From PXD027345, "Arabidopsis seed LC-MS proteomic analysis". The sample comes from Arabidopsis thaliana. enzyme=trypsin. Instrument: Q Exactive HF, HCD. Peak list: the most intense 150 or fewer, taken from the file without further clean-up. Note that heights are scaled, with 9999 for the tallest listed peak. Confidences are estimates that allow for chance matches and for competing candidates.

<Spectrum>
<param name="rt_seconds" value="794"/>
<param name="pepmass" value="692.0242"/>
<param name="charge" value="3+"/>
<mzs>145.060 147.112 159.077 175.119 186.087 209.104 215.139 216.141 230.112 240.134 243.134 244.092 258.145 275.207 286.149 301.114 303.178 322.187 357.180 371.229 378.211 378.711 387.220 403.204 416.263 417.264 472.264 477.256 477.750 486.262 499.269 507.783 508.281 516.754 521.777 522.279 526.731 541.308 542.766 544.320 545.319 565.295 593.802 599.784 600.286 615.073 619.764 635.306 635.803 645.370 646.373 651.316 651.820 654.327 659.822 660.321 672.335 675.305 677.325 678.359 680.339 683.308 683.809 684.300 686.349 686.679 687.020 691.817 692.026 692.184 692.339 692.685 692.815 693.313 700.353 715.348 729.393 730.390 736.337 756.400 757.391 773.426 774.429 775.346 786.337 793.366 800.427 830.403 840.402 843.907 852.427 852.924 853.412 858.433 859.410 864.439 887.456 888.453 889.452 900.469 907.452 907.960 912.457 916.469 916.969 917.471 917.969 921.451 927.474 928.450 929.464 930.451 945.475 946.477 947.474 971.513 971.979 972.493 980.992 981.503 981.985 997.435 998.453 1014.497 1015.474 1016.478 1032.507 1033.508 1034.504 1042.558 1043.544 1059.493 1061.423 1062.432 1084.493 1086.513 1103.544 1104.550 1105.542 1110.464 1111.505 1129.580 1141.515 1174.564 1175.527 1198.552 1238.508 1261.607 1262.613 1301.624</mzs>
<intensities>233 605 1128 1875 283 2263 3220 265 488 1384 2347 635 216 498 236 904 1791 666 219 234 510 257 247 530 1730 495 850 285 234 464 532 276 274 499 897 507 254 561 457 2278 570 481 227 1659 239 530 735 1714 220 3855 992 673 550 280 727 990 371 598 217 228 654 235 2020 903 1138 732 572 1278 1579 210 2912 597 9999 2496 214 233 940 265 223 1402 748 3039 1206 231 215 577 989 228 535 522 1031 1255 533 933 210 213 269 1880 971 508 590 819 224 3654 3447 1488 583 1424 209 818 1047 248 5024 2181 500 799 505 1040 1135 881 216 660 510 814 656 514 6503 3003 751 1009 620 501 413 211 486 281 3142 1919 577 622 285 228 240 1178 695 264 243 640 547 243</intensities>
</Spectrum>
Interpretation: IEKGKEQSAASGDQTQIQR (prob. 0.99)
PTMs: none | Formula: C84H144N28O33 | Precursor error: +2.8 ppm | Intensity explained: 62% | Bond coverage: 15 of 18 | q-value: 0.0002
Labelled peaks:
m/z 145.060: SG internal
m/z 159.077: SA internal
m/z 175.119: y1
m/z 215.139: a2
m/z 216.141: a2 iso1
m/z 230.112: QT internal
m/z 240.134: EK-H2O internal
m/z 243.134: b2
m/z 244.092: DQ internal
m/z 258.145: EK internal
m/z 286.149: y2-NH3
m/z 301.114: GDQ internal
m/z 303.178: y2
m/z 371.229: b3
m/z 378.211: y6-H2O^2
m/z 378.711: y6-H2O^2 iso1
m/z 387.220: y6^2
m/z 416.263: y3
m/z 417.264: y3 iso1
m/z 477.256: b9-H2O^2
m/z 477.750: b9-NH3^2
m/z 486.262: b9^2
m/z 516.754: y9^2
m/z 521.777: b10^2
m/z 522.279: b10^2 iso1
m/z 544.320: y4
m/z 545.319: y4 iso1
m/z 565.295: b11^2
m/z 593.802: b12^2
m/z 645.370: y5
m/z 646.373: y5 iso1
m/z 651.316: b13^2
m/z 651.820: b13^2 iso1
m/z 654.327: y18^3
m/z 686.349: precursor-NH3^3
m/z 686.679: precursor-NH3^3 iso1
m/z 687.020: precursor-NH3^3 iso2
m/z 692.026: precursor^3
m/z 715.348: b14^2
m/z 756.400: y6-NH3
m/z 773.426: y6
m/z 774.429: y6 iso1
m/z 843.907: y16-NH3^2
m/z 852.427: y16^2
m/z 852.924: y16^2 iso1
m/z 888.453: y7
m/z 889.452: y7 iso1
m/z 900.469: b8
m/z 907.452: y17-H2O^2
m/z 907.960: y17-NH3^2
m/z 916.469: y17^2
m/z 916.969: y17^2 iso1
m/z 917.471: y17^2 iso2
m/z 917.969: y17^2 iso3
m/z 927.474: y8-H2O
m/z 928.450: y8-NH3
m/z 945.475: y8
m/z 946.477: y8 iso1
m/z 947.474: y8 iso2
m/z 971.513: b9
m/z 971.979: y18-H2O^2
m/z 980.992: y18^2
m/z 981.503: y18^2 iso1
m/z 1014.497: y9-H2O
m/z 1015.474: y9-NH3
m/z 1016.478: y9-NH3 iso1
m/z 1032.507: y9
m/z 1033.508: y9 iso1
m/z 1034.504: y9 iso2
m/z 1042.558: b10
m/z 1086.513: y10-NH3
m/z 1103.544: y10
m/z 1104.550: y10 iso1
m/z 1129.580: b11
m/z 1174.564: y11
m/z 1261.607: y12
m/z 1262.613: y12 iso1
m/z 1301.624: b13